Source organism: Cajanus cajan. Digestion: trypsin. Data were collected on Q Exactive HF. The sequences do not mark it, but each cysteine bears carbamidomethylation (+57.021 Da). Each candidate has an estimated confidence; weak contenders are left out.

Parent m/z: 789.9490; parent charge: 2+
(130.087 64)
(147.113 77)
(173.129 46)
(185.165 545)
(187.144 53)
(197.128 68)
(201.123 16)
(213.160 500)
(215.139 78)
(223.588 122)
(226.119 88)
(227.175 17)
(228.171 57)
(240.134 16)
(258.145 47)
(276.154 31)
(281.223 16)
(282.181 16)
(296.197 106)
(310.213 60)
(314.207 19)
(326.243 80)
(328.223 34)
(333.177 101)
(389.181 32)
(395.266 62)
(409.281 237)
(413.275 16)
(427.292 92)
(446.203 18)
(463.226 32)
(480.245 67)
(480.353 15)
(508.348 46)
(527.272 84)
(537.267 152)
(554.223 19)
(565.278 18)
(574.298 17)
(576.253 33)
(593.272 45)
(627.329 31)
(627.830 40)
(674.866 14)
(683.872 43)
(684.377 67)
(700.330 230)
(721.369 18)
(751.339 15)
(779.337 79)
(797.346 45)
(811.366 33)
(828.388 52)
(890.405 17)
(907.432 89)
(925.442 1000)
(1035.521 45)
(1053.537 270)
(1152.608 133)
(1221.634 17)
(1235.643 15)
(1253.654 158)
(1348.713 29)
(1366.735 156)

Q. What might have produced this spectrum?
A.
* VILTVKPQYGFGEK (0.99)

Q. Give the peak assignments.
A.
- y1-NH3, 130.087
- y1, 147.113
- TV-CO internal, 173.129
- a2, 185.165
- LT-CO internal, 187.144
- LT-H2O internal, 197.128
- TV internal, 201.123
- b2, 213.160
- LT internal, 215.139
- PQ internal, 226.119
- IL internal, 227.175
- VK internal, 228.171
- y2-H2O, 258.145
- y2, 276.154
- LTV-H2O internal, 296.197
- ILT-H2O internal, 310.213
- LTV internal, 314.207
- b3, 326.243
- ILT internal, 328.223
- y3, 333.177
- PQY internal, 389.181
- b4-H2O, 409.281
- b4, 427.292
- PQYG internal, 446.203
- y8^2, 463.226
- y4, 480.245
- b5-H2O, 508.348
- y9^2, 527.272
- y5, 537.267
- PQYGF internal, 593.272
- y11^2, 627.329
- y11^2 M+1, 627.830
- y12-H2O^2, 674.866
- y12^2, 683.872
- y12^2 M+1, 684.377
- y6, 700.330
- y7-NH3, 811.366
- y7, 828.388
- y8-H2O, 907.432
- y8, 925.442
- y9-H2O, 1035.521
- y9, 1053.537
- y10, 1152.608
- y11-H2O, 1235.643
- y11, 1253.654
- y12, 1366.735

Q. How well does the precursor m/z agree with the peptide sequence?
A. +1.1 ppm, based on a calculated m/z of 789.9481.